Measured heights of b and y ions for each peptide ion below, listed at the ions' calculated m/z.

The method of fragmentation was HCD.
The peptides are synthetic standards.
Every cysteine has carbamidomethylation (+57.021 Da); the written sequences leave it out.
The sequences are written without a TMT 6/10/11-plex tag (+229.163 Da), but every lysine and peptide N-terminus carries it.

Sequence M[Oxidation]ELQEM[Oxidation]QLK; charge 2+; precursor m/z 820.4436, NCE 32
376.28 100 y1
377.21 20 b1
489.36 40 y2
506.25 20 b2
617.42 40 y3
619.33 20 b3
764.45 20 y4
876.43 20 b5

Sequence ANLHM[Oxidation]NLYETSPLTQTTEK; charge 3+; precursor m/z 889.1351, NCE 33
301.21 3 b1
333.20 21 b4^2
376.28 37 y1
406.72 33 b5^2
415.25 7 b2
418.24 2 y5^2
463.74 100 b6^2
468.76 1 y6^2
505.32 23 y2
520.28 88 b7^2
528.33 17 b3
573.83 16 y8^2
601.81 24 b8^2
606.37 31 y3
617.35 1 y9^2
665.39 19 b4
666.33 25 b9^2
707.41 35 y4
716.86 5 b10^2
760.37 5 b11^2
812.43 4 b5
835.47 15 y5
865.44 1 b13^2
926.47 3 b6
927.49 1 y14^2
936.52 21 y6
1039.56 4 b7
1049.60 4 y7
1146.66 27 y8
1202.62 2 b8
1233.69 6 y9
1331.66 2 b9
1334.74 5 y10
1463.78 2 y11

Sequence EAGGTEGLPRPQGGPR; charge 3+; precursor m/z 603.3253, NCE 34
175.12 11 y1
272.17 2 y2
306.17 4 y6^2
329.19 2 y3
359.21 18 b1
386.21 3 y4
430.25 7 b2
432.74 10 y8^2
487.27 4 b3
514.27 2 y5
517.80 100 y10^2
544.29 6 b4
582.32 10 y11^2
599.32 25 b10^2
611.33 26 y6
632.84 3 y12^2
645.34 12 b5
661.35 3 y13^2
689.86 8 y14^2
711.88 5 b12^2
725.38 24 y15^2
740.39 3 b13^2
768.90 14 b14^2
774.38 23 b6
817.43 6 b15^2
831.40 27 b7
944.49 8 b8

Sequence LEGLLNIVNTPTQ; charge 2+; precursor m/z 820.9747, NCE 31
248.12 10 y2
345.18 100 y3
446.22 17 y4
642.40 30 b4
755.49 28 b5
869.53 73 b6
982.61 67 b7
1081.68 83 b8
1195.72 37 b9
1296.77 32 b10

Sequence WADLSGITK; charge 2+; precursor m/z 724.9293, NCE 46
376.28 31 y1
416.25 42 b1
477.32 30 y2
487.29 19 b2
590.41 5 y3
602.31 100 b3
647.43 9 y4
715.40 12 b4
734.46 9 y5
802.43 10 b5
847.55 6 y6
859.45 14 b6
962.57 2 y7
972.54 2 b7
1033.61 2 y8

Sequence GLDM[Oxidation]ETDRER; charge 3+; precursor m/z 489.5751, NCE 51
175.12 69 y1
230.63 42 y3^2
287.19 60 b1
288.15 17 y4^2
304.16 37 y2
338.67 9 y5^2
400.28 40 b2
403.19 3 y6^2
460.26 4 y3
515.30 100 b3

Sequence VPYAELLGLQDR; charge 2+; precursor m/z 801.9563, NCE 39
175.12 38 y1
290.15 3 y2
329.24 100 b1
418.20 4 y3
426.29 2 b2
531.29 3 y4
588.31 10 y5
589.35 4 b3
660.39 5 b4
701.39 6 y6
789.43 11 b5
814.48 11 y7
902.52 6 b6
943.52 4 y8
1014.56 7 y9
1072.62 3 b8
1177.62 5 y10
1274.67 56 y11
1428.79 2 b11

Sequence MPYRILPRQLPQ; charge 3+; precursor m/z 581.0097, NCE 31
147.08 13 y1
244.13 100 y2
357.21 5 y3
361.21 20 b1
369.72 3 y6^2
389.22 47 b4^2
445.76 4 b5^2
458.26 1 b2
502.30 13 b6^2
550.83 1 b7^2
560.85 2 y9^2
621.33 4 b3
628.88 12 b8^2
641.37 1 y5
690.91 15 y11^2
692.91 3 b9^2
738.43 19 y6
749.45 3 b10^2
851.51 5 y7
964.59 10 y8

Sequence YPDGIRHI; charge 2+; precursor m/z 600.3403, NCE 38
269.16 44 y2
393.23 74 b1
466.26 45 b6^2
534.79 12 b7^2
595.37 100 y5
605.31 69 b3
662.33 21 b4
710.39 10 y6
775.42 12 b5
807.45 68 y7
931.52 7 b6

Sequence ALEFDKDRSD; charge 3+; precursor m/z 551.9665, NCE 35
134.04 8 y1
221.08 15 y2
301.21 18 b1
377.18 55 y3
414.29 20 b2
425.24 100 y5^2
482.75 8 y6^2
492.20 5 y4
543.33 55 b3
556.28 35 y7^2
581.85 18 b6^2
620.80 5 y8^2
639.36 83 b7^2
677.35 15 y9^2
690.40 5 b4
805.43 45 b5

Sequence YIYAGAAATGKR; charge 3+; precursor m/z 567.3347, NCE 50
175.12 7 y1
295.20 2 y3^2
345.73 2 y4^2
381.25 2 y5^2
393.23 100 b1
416.76 2 y6^2
452.28 1 y7^2
506.32 59 b2
597.84 5 y10^2
654.39 2 y11^2
669.38 16 b3
690.45 2 y4
761.48 4 y5
797.44 23 b5
832.52 5 y6
868.48 7 b6
903.56 5 y7
939.51 2 b7
960.58 6 y8
1031.62 11 y9
1194.68 6 y10

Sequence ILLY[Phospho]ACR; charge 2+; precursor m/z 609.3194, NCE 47
175.12 81 y1
335.15 15 y2
343.25 94 b1
406.19 16 y3
456.34 100 b2
569.42 79 b3
649.22 12 y4
762.30 12 y5
812.45 18 b4
875.38 13 y6

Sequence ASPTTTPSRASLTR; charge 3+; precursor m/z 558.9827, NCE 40
175.12 100 y1
276.17 7 y2
301.21 38 b1
352.21 2 y6^2
388.24 96 b2
389.25 18 y3
395.73 1 y7^2
444.26 15 y8^2
476.28 15 y4
485.29 2 b3
494.78 6 y9^2
545.30 6 y10^2
547.32 37 y5
564.81 10 b9^2
586.34 49 b4
595.83 5 y11^2
600.33 4 b10^2
643.85 17 b11^2
644.35 48 y12^2
687.39 48 b5
687.87 29 y13^2
700.39 12 b12^2
750.91 25 b13^2
788.44 24 b6
790.45 2 y7
885.49 1 b7
887.51 7 y8
972.52 11 b8
988.55 2 y9
1287.70 1 y12

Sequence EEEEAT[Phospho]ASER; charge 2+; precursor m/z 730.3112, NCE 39
175.12 100 y1
304.16 12 y2
359.21 41 b1
462.23 39 y4
488.26 23 b2
617.30 38 b3
746.34 68 b4
817.38 25 b5